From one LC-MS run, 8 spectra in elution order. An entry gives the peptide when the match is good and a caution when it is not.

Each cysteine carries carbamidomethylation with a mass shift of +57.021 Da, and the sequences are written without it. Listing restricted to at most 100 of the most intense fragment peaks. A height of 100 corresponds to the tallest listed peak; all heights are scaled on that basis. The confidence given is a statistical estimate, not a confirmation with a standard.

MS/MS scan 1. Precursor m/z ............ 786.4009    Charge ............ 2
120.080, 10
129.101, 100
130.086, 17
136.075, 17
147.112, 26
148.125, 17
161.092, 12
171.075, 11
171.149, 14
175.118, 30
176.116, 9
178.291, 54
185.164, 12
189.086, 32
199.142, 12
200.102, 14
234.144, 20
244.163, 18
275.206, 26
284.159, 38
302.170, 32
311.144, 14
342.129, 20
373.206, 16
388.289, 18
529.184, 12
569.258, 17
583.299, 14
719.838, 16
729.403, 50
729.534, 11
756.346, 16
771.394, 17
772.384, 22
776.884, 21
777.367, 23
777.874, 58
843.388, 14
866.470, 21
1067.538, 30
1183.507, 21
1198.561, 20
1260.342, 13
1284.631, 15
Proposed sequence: TSLAMNSHPEDLKK at M+1
Confidence: secure, 99%
Backbone bonds with an ion: 9 of 13
Fragment ions: 129.101 (y_1-H2O) | 130.086 (y_1-NH3) | 147.112 (y_1) | 161.092 (a_2) | 171.075 (b_2-H2O) | 189.086 (b_2) | 275.206 (y_2) | 284.159 (b_3-H2O) | 302.170 (b_3) | 342.129 (internal PED) | 373.206 (b_4) | 388.289 (y_3) | 729.403 (y_6) | 776.884 (p-H2O^2) | 866.470 (y_7) | 1067.538 (y_9) | 1183.507 (b_11)

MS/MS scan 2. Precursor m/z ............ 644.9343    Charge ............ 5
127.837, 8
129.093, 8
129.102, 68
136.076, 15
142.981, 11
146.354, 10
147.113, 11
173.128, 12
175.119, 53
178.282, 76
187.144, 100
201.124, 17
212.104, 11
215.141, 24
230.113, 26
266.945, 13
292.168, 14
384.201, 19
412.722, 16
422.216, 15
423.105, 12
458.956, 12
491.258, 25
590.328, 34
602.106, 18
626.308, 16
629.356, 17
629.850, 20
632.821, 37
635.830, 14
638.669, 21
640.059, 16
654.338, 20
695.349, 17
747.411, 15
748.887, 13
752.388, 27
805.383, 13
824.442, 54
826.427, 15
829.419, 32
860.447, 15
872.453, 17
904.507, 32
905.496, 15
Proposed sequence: TITQYKYTAGVRNPPQHPNTQPHVSTQR at M+1
Confidence: probable, 85%
Close rivals: something unlisted, outside chance, 15%
Backbone bonds with an ion: 7 of 27
Fragment ions: 136.076 (immonium Y) | 175.119 (y_1) | 187.144 (a_2) | 212.104 (internal TAG-H2O) | 215.141 (b_2) | 230.113 (internal TAG) | 412.722 (y_7^2) | 422.216 (y_11^3) | 491.258 (y_4) | 590.328 (y_5) | 632.821 (y_11^2) | 748.887 (b_13^2) | 805.383 (y_14-NH3^2) | 824.442 (y_7)

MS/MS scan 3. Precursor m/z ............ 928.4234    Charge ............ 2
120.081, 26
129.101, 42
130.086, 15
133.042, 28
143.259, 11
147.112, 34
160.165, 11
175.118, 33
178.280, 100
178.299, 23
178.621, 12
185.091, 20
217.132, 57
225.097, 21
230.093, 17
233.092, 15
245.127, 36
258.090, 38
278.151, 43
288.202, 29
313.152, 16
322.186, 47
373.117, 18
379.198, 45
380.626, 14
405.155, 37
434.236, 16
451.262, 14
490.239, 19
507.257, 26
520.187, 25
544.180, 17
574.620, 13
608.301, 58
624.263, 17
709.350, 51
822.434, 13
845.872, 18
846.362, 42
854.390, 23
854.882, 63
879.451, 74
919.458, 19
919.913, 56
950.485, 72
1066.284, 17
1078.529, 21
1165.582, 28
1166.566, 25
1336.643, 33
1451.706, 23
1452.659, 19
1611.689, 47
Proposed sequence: FPCN(+0.98)GNSQAGLTTQTMK
Confidence: secure, 98%
Precursor mass error: +4.4 ppm
Backbone bonds with an ion: 15 of 16
Fragment ions: 120.081 (immonium F) | 129.101 (y_1-H2O) | 130.086 (y_1-NH3) | 133.042 (immonium C(cam)) | 147.112 (y_1) | 217.132 (a_2) | 230.093 (internal PC-CO) | 233.092 (internal TM) | 245.127 (b_2) | 258.090 (internal PC) | 278.151 (y_2) | 373.117 (internal PCN(+0.98)) | 379.198 (y_3) | 405.155 (b_3) | 490.239 (y_4-NH3) | 507.257 (y_4) | 520.187 (b_4) | 544.180 (internal PCN(+0.98)GN) | 608.301 (y_5) | 709.350 (y_6) | 822.434 (y_7) | 845.872 (y_16-H2O^2) | 846.362 (y_16-NH3^2) | 854.882 (y_16^2) | 879.451 (y_8) | 919.913 (p-NH3^2) | 950.485 (y_9) | 1078.529 (y_10) | 1165.582 (y_11) | 1336.643 (y_13) | 1611.689 (y_15)

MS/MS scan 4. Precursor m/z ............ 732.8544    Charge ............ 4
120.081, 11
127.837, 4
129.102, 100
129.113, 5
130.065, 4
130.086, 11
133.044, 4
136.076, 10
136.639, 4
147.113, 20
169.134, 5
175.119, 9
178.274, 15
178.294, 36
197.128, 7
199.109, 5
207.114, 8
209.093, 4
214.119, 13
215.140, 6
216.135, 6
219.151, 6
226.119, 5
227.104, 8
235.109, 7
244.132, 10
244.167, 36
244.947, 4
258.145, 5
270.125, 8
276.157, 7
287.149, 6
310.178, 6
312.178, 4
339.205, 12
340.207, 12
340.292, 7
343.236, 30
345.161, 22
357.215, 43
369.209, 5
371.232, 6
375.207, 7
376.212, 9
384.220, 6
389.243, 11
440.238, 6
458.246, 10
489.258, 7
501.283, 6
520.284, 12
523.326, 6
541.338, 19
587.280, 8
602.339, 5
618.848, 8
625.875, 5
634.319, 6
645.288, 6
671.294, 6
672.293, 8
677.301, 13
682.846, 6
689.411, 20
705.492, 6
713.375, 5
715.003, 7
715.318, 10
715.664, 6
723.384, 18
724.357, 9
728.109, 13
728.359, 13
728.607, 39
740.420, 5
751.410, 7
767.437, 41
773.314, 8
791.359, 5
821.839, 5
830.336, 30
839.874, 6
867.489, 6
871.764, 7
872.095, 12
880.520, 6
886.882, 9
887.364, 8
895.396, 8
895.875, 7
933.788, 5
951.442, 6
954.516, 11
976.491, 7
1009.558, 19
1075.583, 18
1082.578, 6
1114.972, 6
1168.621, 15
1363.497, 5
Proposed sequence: QWSKPREDMECDDLKELPEPTPVK at M+1
Confidence: secure, 98%
Backbone bonds with an ion: 12 of 23
Fragment ions: 129.102 (y_1-H2O) | 129.113 (immonium R) | 130.086 (y_1-NH3) | 133.044 (immonium C(cam)) | 147.113 (y_1) | 287.149 (a_2) | 343.236 (y_3) | 357.215 (internal DLK) | 371.232 (internal LKE) | 375.207 (y_7-H2O^2) | 384.220 (y_7^2) | 523.326 (y_5-H2O) | 541.338 (y_5) | 625.875 (y_11^2) | 634.319 (y_16^3) | 715.318 (b_11-H2O^2) | 715.664 (y_18^3) | 728.109 (p-H2O^4) | 728.359 (p-NH3^4) | 728.607 (p-NH3^4+i) | 767.437 (y_7) | 773.314 (b_12-NH3^2) | 830.336 (b_13-H2O^2) | 871.764 (y_22^3) | 872.095 (y_22^3+i) | 880.520 (y_8) | 886.882 (b_14-H2O^2) | 887.364 (b_14-NH3^2) | 895.875 (b_14^2) | 933.788 (y_23^3) | 1009.558 (y_9)

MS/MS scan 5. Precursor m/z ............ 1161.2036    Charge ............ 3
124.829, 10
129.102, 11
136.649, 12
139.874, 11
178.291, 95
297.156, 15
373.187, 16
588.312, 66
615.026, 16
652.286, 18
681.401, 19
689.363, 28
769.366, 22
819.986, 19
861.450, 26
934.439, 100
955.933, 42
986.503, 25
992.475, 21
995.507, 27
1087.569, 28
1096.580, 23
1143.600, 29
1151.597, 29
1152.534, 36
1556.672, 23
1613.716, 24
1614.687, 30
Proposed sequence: MASTSAGPNPVVSPFQPAQGPSGYCMTATPTQSR at M+1
Confidence: outside chance, 30%
Close rivals: MASTSAGPNPVVSPFQPAQ(+0.98)GPSGYCMTATPTQSR, outside chance, 25%; something unlisted, uncertain, 45%
A deamidated peptide is hard to tell from a heavier isotope of the unmodified one.
Fragment ions (top candidate): 297.156 (internal QPA) | 373.187 (y_3-NH3) | 588.312 (y_5) | 689.363 (y_6) | 861.450 (y_8) | 992.475 (y_9) | 1152.534 (y_10) | 1556.672 (y_14) | 1613.716 (y_15)

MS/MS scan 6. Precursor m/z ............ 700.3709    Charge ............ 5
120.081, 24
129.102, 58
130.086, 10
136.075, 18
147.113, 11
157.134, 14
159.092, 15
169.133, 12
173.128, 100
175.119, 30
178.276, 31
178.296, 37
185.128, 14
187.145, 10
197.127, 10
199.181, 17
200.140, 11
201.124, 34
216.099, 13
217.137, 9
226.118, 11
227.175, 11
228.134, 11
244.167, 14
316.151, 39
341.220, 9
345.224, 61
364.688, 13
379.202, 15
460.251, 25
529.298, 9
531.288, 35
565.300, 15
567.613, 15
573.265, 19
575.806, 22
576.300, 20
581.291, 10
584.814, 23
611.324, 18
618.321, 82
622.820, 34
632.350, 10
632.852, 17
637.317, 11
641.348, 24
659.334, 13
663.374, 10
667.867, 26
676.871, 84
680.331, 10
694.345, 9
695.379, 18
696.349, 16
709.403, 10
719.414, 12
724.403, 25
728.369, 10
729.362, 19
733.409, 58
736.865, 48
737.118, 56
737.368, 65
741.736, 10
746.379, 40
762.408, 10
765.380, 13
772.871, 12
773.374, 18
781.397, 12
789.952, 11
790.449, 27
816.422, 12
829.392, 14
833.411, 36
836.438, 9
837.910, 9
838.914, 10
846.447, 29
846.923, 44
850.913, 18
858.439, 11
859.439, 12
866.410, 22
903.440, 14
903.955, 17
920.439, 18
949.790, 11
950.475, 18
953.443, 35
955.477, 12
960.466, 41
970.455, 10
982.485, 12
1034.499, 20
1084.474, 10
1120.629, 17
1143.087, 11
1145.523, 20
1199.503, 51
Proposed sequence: LHNK(+14.02)PTFSQTIALLNIYRNPQNSSQSADGLR
Confidence: favoured, 70%
Close rivals: something unlisted, outside chance, 30%
Fragment ions: 120.081 (immonium F) | 136.075 (immonium Y) | 157.134 (internal IA-CO) | 175.119 (y_1) | 185.128 (internal IA) | 199.181 (internal LL-CO) | 200.140 (internal LN-CO) | 216.099 (internal SQ) | 226.118 (internal PQ) | 227.175 (internal LL) | 228.134 (internal LN) | 341.220 (internal K(+14.02)PT) | 345.224 (y_3) | 364.688 (y_7-H2O^2) | 460.251 (y_4) | 531.288 (y_5) | 573.265 (y_11-NH3^2) | 575.806 (b_10-H2O^2) | 576.300 (b_10-NH3^2) | 584.814 (b_10^2) | 618.321 (y_6) | 632.350 (b_11-H2O^2) | 641.348 (b_11^2) | 667.867 (b_12-H2O^2) | 676.871 (b_12^2) | 724.403 (b_13-H2O^2) | 728.369 (y_7-H2O) | 729.362 (y_7-NH3) | 733.409 (b_13^2) | 746.379 (y_7) | 765.380 (y_14^2) | 789.952 (b_14^2) | 833.411 (y_8) | 837.910 (y_15-H2O^2) | 903.440 (y_16^2) | 920.439 (y_9) | 960.466 (y_17^2) | 1034.499 (y_10) | 1145.523 (y_11-NH3)

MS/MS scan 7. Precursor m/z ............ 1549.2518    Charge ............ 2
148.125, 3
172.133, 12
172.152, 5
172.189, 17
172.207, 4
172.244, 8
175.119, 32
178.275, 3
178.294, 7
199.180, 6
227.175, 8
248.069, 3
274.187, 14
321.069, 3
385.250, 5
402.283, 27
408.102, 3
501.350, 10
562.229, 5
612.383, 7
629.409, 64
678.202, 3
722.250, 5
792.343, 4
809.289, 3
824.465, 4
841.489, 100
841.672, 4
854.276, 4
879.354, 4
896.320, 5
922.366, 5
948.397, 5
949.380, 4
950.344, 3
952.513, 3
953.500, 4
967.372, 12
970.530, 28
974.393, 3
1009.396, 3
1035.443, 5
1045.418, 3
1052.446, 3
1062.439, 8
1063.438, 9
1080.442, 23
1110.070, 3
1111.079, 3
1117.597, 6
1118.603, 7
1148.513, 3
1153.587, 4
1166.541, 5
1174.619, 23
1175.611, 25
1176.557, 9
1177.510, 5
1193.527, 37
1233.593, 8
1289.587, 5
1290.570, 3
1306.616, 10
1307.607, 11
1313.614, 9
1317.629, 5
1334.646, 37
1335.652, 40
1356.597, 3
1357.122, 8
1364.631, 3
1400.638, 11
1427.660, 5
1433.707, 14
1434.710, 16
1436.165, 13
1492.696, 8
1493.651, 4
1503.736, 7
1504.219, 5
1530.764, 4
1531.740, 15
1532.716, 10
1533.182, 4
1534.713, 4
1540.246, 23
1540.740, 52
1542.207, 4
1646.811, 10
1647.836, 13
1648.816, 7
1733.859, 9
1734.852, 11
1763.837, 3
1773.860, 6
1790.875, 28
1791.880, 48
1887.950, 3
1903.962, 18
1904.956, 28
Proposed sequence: ILASSCCSSNILGSVN(+0.98)VCGFEPDQVKVR
Confidence: probable, 90%
Precursor mass error: +6.8 ppm
Backbone bonds with an ion: 24 of 27
Fragment ions: 175.119 (y_1) | 199.180 (a_2) | 227.175 (b_2) | 248.069 (internal SC) | 274.187 (y_2) | 321.069 (internal CC) | 385.250 (b_4) | 402.283 (y_3) | 408.102 (internal SCC) | 501.350 (y_4) | 612.383 (y_5-NH3) | 629.409 (y_5) | 792.343 (b_7) | 824.465 (y_7-NH3) | 841.489 (y_7) | 948.397 (b_9-H2O) | 952.513 (y_8-H2O) | 953.500 (y_8-NH3) | 970.530 (y_8) | 1052.446 (a_10) | 1062.439 (b_10-H2O) | 1063.438 (b_10-H2O+i) | 1080.442 (b_10) | 1110.070 (y_20^2) | 1117.597 (y_9) | 1118.603 (y_9+i) | 1153.587 (y_21^2) | 1174.619 (y_10) | 1193.527 (b_11) | 1233.593 (y_22^2) | 1289.587 (b_12-NH3) | 1306.616 (b_12) | 1313.614 (y_23^2) | 1317.629 (y_11-NH3) | 1334.646 (y_11) | 1335.652 (y_11+i) | 1357.122 (y_24^2) | 1400.638 (y_25^2) | 1427.660 (y_26-NH3^2) | 1433.707 (y_12) | 1434.710 (y_12+i) | 1436.165 (y_26^2) | 1492.696 (y_27^2) | 1531.740 (b_15-H2O) | 1532.716 (b_15-NH3) | 1540.246 (p-H2O^2) | 1540.740 (p-NH3^2) | 1647.836 (y_14) | 1734.852 (y_15) | 1763.837 (b_17) | 1773.860 (y_16-H2O) | 1791.880 (y_16) | 1887.950 (y_17-NH3) | 1904.956 (y_17)

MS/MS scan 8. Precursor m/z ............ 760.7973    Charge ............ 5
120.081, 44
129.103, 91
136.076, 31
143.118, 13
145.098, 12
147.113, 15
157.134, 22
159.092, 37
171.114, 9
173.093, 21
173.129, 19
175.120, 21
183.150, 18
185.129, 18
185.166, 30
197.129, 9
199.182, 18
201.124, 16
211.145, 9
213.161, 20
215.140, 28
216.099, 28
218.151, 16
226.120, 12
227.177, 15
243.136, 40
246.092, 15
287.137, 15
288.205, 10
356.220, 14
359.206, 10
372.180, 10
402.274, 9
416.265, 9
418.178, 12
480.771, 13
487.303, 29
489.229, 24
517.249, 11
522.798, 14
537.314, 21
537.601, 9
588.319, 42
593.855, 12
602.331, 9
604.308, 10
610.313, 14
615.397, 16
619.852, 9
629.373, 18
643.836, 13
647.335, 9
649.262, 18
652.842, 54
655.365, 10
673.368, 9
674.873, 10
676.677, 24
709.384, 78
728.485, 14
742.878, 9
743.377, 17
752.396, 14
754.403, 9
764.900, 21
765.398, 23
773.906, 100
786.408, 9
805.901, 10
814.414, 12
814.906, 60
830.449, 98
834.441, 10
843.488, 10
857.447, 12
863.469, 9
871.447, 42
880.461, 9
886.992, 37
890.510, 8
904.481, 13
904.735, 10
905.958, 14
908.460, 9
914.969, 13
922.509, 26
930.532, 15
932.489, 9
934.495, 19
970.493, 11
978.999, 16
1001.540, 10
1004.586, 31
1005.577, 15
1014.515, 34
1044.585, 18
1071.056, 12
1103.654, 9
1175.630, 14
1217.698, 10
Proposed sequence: IVKPN(+0.98)GEKPDEFESGISQALLELEMNSDLKAQLR
Confidence: probable, 85%
Close rivals: something unlisted, outside chance, 15%
Precursor mass error: +4.0 ppm
Backbone bonds with an ion: 20 of 33
Fragment ions: 120.081 (immonium F) | 143.118 (internal GI-CO) | 157.134 (internal AL-CO) | 171.114 (internal GI) | 173.129 (internal IS-CO) | 175.120 (y_1) | 185.129 (internal AL) | 185.166 (a_2) | 199.182 (internal LL-CO) | 201.124 (internal IS) | 211.145 (b_4-NH3^2) | 213.161 (b_2) | 215.140 (internal LE-CO) | 216.099 (internal SQ) | 227.177 (internal LL) | 243.136 (internal LE) | 246.092 (internal MN) | 287.137 (internal SQA) | 288.205 (y_2) | 356.220 (internal LLE) | 372.180 (internal ELE) | 416.265 (y_3) | 487.303 (y_4) | 522.798 (y_9^2) | 588.319 (y_10^2) | 610.313 (b_17^3) | 615.397 (y_5) | 643.836 (y_11-H2O^2) | 652.842 (y_11^2) | 676.677 (b_19^3) | 709.384 (y_12^2) | 728.485 (y_6) | 742.878 (b_13^2) | 743.377 (b_13^2+i) | 764.900 (y_13-H2O^2) | 765.398 (y_13-NH3^2) | 773.906 (y_13^2) | 805.901 (b_15-H2O^2) | 814.906 (b_15^2) | 830.449 (y_14^2) | 871.447 (b_16^2) | 886.992 (y_15^2) | 905.958 (b_17-H2O^2) | 914.969 (b_17^2) | 922.509 (y_16^2) | 930.532 (y_8) | 970.493 (b_18-NH3^2) | 978.999 (b_18^2) | 1014.515 (b_19^2) | 1044.585 (y_9) | 1071.056 (b_20^2) | 1175.630 (y_10)

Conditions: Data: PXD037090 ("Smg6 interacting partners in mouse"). The sample material stems from Mus musculus. Sample details: material: chromatoid body from testis; genotype: control (Smg6 floxed, Ngn3-Cre negative); extract: DDX4 immunoprecipitation (chromatoid body isolation). Digestion enzyme: trypsin. Mass spectrometer: LTQ Orbitrap Elite. Fragmentation method: HCD.